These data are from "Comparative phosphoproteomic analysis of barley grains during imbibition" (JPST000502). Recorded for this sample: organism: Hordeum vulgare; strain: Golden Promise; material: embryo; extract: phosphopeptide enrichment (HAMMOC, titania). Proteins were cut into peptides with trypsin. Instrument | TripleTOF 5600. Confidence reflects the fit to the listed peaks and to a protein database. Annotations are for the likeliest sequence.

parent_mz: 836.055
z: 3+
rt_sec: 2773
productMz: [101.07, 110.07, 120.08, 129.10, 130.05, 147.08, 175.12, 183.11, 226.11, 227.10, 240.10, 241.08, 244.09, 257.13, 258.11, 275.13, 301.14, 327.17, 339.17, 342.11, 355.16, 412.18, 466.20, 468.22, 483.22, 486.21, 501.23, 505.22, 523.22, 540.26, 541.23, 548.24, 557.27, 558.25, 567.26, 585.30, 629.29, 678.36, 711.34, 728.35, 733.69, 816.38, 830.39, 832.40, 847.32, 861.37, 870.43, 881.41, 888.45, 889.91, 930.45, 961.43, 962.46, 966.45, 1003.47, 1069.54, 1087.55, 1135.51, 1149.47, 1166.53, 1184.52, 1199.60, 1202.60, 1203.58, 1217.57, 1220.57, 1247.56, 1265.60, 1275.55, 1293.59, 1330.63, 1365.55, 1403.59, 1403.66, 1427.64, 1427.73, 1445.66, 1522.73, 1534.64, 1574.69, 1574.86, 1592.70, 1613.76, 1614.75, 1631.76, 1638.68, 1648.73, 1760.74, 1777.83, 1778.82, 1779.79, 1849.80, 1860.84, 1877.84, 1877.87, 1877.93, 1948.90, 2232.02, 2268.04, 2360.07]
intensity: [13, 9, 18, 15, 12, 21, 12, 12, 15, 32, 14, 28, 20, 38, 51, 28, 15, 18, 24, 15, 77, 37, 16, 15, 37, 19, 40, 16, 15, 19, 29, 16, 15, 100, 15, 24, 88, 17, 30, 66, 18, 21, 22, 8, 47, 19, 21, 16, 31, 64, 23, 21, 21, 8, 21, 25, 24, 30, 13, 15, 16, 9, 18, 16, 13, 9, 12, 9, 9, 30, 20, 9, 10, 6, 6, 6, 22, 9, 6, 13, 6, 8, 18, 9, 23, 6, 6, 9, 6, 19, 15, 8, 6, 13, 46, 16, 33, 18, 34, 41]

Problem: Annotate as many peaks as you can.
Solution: 147.08: y1; 275.13: y2; 501.23: y4; 558.25: y5; 629.29: y6; 728.35: y7; 961.43: y17++; 486.21: b4; 585.30: b5; 888.45: b7; 1087.55: b9; 1202.60: b10; 1330.63: b11; 1445.66: b12; 1574.69: b13; 1631.76: b14; 816.38: b14++; 1778.82: b15; 889.91: b15++; 1877.87: b16; 1948.90: b17; 1003.47: b18++; 2232.02: b20; 2360.07: b21; 130.05: y1-NH3; 258.11: y2-NH3; 483.22: y4-H2O; 541.23: y5-NH3; 711.34: y7-NH3; 339.17: b3-H2O; 870.43: b7-H2O; 1069.54: b9-H2O; 1427.64: b12-H2O; 1860.84: b16-NH3; 930.45: b16-H2O++; 966.45: b17-NH3++; 830.39: precursor-NH3+++; 227.10: int. PE; 244.09: int. QD; 355.16: int. PEQ; 120.08: immonium F

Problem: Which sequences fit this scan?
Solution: EVQEVFRAQDQDEGFVAGPEQQ
Probability correct: 98%

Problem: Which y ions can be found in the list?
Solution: y1, y2, y4, y5, y6, y7 and y17.

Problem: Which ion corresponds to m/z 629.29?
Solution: That peak, m/z 629.29, is y6: the last 6 residues (AGPEQQ), charge 1+.

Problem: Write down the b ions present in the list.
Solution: b4, b5, b7, b9, b10, b11, b12, b13, b14, b15, b16, b17, b18, b20 and b21.